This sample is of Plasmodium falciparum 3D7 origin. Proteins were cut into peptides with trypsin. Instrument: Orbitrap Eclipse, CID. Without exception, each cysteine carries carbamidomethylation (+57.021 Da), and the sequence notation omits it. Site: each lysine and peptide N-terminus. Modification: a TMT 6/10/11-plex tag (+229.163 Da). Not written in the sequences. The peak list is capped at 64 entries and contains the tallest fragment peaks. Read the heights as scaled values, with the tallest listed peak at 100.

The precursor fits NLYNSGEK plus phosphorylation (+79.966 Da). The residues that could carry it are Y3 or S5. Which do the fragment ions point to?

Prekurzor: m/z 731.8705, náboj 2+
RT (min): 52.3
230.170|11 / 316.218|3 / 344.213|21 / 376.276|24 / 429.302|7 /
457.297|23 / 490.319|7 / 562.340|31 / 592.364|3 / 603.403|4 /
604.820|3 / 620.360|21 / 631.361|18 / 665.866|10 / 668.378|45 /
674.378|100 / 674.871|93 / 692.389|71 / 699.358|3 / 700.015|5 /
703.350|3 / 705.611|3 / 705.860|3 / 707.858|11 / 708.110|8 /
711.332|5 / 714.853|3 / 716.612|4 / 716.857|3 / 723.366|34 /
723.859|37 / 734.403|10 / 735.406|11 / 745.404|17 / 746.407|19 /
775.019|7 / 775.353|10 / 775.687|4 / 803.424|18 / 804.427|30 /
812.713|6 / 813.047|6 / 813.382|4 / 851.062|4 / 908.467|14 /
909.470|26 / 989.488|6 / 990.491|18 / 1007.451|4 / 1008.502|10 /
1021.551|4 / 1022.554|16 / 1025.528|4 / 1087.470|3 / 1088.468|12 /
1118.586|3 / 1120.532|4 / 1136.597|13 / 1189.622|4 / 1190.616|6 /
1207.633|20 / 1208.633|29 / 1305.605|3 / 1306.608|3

The observation of b3 at 620.360 and b4 at 734.403 is consistent with S5 and inconsistent with Y3. The modification sits at S5, so the peptide is NLYNS[+79.9663]GEK.

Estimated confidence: 99%
Fragment ions:
y1: 376.276
y3: 562.340
b1: 344.213
b2: 457.297
b3: 620.360
b4: 734.403
b7: 1087.470
y4-98: 631.361
y4-18: 711.332
y5-98: 745.404
y6-98: 908.467
y7-98: 1021.551
b5-98: 803.424
b7-98: 989.488
a1: 316.218
a2: 429.302
a3: 592.364
tag ion: 230.170